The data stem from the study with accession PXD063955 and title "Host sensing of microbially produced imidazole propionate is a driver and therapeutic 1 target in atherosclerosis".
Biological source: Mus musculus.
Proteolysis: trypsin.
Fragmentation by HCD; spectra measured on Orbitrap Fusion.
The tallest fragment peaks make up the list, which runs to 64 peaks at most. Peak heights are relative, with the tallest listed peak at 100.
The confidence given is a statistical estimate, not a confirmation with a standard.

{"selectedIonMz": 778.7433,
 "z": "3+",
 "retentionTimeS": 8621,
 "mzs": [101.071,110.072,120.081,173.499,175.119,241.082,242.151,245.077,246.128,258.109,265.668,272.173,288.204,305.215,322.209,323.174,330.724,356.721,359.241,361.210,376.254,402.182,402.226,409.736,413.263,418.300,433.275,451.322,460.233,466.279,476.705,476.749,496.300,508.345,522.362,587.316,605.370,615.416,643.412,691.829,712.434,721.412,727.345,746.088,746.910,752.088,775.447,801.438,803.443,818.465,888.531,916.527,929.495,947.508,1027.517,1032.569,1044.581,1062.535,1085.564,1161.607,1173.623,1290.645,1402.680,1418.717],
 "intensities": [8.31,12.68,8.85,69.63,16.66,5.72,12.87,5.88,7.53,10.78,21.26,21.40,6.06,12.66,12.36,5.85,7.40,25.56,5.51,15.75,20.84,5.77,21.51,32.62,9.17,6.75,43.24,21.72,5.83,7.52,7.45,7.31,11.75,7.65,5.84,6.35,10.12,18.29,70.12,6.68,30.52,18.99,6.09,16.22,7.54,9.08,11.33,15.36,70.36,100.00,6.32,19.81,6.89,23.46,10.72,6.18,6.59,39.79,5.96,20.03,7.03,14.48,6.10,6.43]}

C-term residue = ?
Arginine, i.e. R.

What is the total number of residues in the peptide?
18 amino acid residues.

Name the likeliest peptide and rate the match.
[+304.2071]-AGPLC[+57.0215]LQEVDEPPQHALR - 0.99

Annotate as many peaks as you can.
y7 = 818.465, b5 = 803.443, b4 = 643.412, b2 = 433.275, y9 = 1062.535, y7 2+ = 409.736, y8 = 947.508, b1 = 376.254, y10 = 1161.607, b6 = 916.527, y6 = 721.412, a4 = 615.416, y1 = 175.119, y6 2+ = 361.210, y7-NH3 = 801.438, y11 = 1290.645, int. LQ = 242.151, imm(H) = 110.072, tag ion = 305.215, y4 = 496.300, a5 = 775.447, int. QE = 258.109, imm(Q) = 101.071, b8 = 1173.623, y8-H2O = 929.495, b7 = 1044.581, y12 = 1418.717, a6 = 888.531, y2 = 288.204, int. DE = 245.077, int. PPQ = 323.174, int. PPQH = 460.233, int. C[+57.0215]LQ = 402.182, y3 = 359.241

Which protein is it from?
Phosphatidylethanolamine-binding protein 1 (Pebp1, P70296), residues 9 to 26.